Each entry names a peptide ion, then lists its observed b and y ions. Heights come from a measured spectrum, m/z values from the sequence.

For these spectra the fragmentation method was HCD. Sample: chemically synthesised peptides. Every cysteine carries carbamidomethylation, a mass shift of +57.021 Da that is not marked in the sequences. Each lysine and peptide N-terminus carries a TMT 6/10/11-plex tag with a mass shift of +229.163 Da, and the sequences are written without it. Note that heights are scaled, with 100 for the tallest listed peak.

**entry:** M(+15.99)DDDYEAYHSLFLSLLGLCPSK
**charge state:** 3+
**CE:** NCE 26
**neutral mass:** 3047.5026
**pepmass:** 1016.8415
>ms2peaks
376.276(11) <y1>
560.361(65) <y3>
693.279(11) <b9(2+)>
720.391(52) <y4>
736.796(20) <b10(2+)>
793.338(19) <b11(2+)>
833.475(25) <y5>
866.872(46) <b12(2+)>
890.497(100) <y6>
901.016(5) <y14(2+)>
923.414(36) <b13(2+)>
966.930(25) <b14(2+)>
1003.581(35) <y7>
1018.066(85) <y16(2+)>
1023.472(20) <b15(2+)>
1080.014(42) <b16(2+)>
1108.525(22) <b17(2+)>
1116.665(9) <y8>
1165.067(16) <b18(2+)>
1203.697(15) <y9>
1245.082(14) <b19(2+)>
1248.493(6) <b8>
1316.781(7) <y10>
//

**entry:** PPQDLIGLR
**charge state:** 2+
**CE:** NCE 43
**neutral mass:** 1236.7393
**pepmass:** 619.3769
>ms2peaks
175.119(75) <y1>
288.203(6) <y2>
327.223(7) <b1>
345.224(11) <y3>
458.309(11) <y4>
552.334(7) <b3>
571.393(58) <y5>
667.361(100) <b4>
686.420(6) <y6>
780.445(19) <b5>
814.478(2) <y7>
893.529(5) <b6>
911.531(20) <y8>
950.551(5) <b7>
//

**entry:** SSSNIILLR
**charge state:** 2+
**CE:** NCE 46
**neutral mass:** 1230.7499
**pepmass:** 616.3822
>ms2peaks
175.119(50) <y1>
288.203(7) <y2>
317.202(8) <b1>
401.287(6) <y3>
404.234(7) <b2>
491.266(14) <b3>
514.371(4) <y4>
605.309(100) <b4>
627.455(3) <y5>
718.393(44) <b5>
741.498(1) <y6>
828.530(2) <y7>
831.477(12) <b6>
915.562(4) <y8>
944.561(2) <b7>
//

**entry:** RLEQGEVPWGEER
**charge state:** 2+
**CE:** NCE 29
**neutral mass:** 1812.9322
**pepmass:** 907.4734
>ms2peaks
175.119(100) <y1>
304.162(47) <y2>
386.271(19) <b1>
471.764(5) <b6(2+)>
490.226(6) <y4>
569.825(10) <b8(2+)>
628.398(14) <b3>
755.896(11) <b11(2+)>
773.358(33) <y6>
813.478(6) <b5>
820.418(25) <b12(2+)>
872.426(31) <y7>
942.521(50) <b6>
1041.589(32) <b7>
1058.490(10) <y9>
1186.549(19) <y10>
1315.591(13) <y11>
1324.721(10) <b9>
1381.743(6) <b10>
1428.675(25) <y12>
1510.785(24) <b11>
1639.828(24) <b12>
//

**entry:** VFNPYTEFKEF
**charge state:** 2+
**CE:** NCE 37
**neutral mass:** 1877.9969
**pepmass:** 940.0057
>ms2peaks
329.239(100) <b1>
476.307(66) <b2>
590.350(100) <b3>
645.334(3) <y8(2+)>
652.387(34) <y3>
687.403(9) <b4>
792.945(14) <b9(2+)>
799.455(44) <y4>
850.466(17) <b5>
857.466(12) <b10(2+)>
928.498(20) <y5>
951.514(15) <b6>
1029.545(31) <y6>
1080.556(17) <b7>
1192.609(9) <y7>
1227.625(7) <b8>
1289.661(58) <y8>
1403.704(15) <y9>
1550.773(14) <y10>
//

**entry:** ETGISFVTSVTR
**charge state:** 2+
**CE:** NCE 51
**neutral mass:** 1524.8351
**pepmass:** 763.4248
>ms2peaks
175.119(79) <y1>
276.167(16) <y2>
359.213(68) <b1>
375.235(7) <y3>
460.260(34) <b2>
462.267(7) <y4>
517.282(100) <b3>
563.315(4) <y5>
630.366(60) <b4>
662.383(3) <y6>
717.398(81) <b5>
809.452(2) <y7>
864.466(17) <b6>
896.484(3) <y8>
963.535(3) <b7>
1066.589(2) <y10>
1167.637(2) <y11>
//